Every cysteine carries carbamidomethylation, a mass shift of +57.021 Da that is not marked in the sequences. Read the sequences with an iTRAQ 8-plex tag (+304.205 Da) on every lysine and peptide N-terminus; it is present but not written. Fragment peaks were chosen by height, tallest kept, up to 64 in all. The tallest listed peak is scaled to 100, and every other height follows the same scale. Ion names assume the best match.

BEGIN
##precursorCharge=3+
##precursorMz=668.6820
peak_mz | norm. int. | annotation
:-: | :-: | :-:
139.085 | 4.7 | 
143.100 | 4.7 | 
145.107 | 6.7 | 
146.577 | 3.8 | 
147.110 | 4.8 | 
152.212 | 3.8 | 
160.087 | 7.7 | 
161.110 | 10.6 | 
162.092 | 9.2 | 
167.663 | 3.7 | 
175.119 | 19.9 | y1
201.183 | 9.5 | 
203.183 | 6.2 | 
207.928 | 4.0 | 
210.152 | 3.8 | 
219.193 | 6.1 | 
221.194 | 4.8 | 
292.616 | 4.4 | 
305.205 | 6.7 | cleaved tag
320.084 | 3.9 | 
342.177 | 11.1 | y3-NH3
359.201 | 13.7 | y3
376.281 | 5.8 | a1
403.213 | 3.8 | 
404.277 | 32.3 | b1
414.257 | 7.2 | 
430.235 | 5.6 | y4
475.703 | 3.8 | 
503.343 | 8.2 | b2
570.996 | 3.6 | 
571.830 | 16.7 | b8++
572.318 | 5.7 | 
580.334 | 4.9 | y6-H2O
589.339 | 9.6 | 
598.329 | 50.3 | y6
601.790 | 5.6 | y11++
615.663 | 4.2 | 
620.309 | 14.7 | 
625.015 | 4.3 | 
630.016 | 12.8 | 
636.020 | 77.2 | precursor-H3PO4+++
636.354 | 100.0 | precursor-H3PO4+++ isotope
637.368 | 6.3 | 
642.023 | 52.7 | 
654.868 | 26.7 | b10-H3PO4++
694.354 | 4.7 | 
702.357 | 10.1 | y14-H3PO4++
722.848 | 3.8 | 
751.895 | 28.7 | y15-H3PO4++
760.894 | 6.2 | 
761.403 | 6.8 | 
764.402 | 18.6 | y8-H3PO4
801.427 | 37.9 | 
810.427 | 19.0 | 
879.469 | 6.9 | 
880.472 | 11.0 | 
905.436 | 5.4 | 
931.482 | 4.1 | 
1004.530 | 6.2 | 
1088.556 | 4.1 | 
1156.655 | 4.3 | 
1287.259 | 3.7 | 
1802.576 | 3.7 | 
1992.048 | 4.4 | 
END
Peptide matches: {"VVANNPSRPS(ph)PAAPSR": "99%"}
Molecular formula: C75[13C]7H139N27[15N]O28P
Calculated mass: 2003.0256 Da
Intensity explained: 55%
Bond coverage: 8 of 15
Order not shown by the fragments: A3-N5, P6-R8, P9-S10, P11-A12, P14-S15

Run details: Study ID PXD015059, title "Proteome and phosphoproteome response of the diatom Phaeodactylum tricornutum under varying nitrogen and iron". The sample was obtained from Phaeodactylum tricornutum. Experimental condition: material: cells; fraction: fraction 2. Which instrument? LTQ Orbitrap Velos.